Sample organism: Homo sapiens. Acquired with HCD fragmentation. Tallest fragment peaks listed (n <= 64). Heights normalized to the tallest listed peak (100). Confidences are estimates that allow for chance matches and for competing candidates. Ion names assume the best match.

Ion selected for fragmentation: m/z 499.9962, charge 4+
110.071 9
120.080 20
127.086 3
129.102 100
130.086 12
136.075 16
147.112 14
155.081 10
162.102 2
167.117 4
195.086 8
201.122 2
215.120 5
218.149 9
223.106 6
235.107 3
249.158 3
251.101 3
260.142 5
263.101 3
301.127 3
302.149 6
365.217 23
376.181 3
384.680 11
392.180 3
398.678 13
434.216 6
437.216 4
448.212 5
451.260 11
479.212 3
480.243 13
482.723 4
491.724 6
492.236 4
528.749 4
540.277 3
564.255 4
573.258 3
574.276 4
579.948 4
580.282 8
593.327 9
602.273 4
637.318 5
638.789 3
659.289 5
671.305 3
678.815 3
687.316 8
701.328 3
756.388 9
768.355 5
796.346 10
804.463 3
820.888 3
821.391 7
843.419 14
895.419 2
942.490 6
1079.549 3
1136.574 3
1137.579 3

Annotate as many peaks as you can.
147.112	y_1
218.149	y_2
365.217	y_3
480.243	y_4
593.327	y_5
756.388	y_6
843.419	y_7
942.490	y_8
1079.549	y_9
540.277	y_9^2
1136.574	y_10
637.318	y_11^2
820.888	y_14^2
579.948	y_15^3
260.142	b_2
129.102	y_1-18
130.086	y_1-17
201.122	y_2-17
302.149	internal PGF
392.180	internal YLD
479.212	internal SYLD
602.273	internal PGFYH
659.289	internal PGFYHG
110.071	imm H
120.080	imm F
136.075	imm Y
580.282	y_15^3+i
1137.579	y_10+i

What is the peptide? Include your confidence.
1) MKPGFYHGHVSYLDFAK (0.99)

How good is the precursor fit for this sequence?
-5.4 ppm, based on a calculated m/z of 499.9989.